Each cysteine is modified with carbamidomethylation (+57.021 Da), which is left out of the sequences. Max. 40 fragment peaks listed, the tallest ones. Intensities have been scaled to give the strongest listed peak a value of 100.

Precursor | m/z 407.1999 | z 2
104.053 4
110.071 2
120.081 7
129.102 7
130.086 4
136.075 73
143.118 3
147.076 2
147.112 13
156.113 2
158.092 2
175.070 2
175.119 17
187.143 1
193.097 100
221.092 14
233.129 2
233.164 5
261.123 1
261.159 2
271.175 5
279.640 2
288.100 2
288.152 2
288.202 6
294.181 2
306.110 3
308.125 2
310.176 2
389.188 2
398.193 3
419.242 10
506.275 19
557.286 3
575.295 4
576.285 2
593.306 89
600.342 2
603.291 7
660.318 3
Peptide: GYSSMIR, almost certain, 98%
Share of listed intensity explained: 83%; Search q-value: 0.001; Precursor neutral mass: 812.385 Da; Order taken from the database: G1-Y2
Identified fragments: Imm-M 104.053, Imm-Y 136.075, internal-SS-CO 147.076, y1-NH3+ 158.092, internal-SS 175.070, y1+ 175.119, a2+ 193.097, b2+ 221.092, y2-NH3+ 271.175, internal-SSM-H2O 288.100, y5-H2O++ 288.152, y2+ 288.202, internal-SSM 306.110, b3+ 308.125, parent-H2O++ 398.193, y3+ 419.242, y4+ 506.275, y5-H2O+ 575.295, y5-NH3+ 576.285, y5+ 593.306

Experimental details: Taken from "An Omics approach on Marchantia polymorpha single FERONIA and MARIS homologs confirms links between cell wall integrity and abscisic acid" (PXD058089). Biological source: Marchantia polymorpha. Proteolysis: trypsin. Setup: Q Exactive Plus, HCD.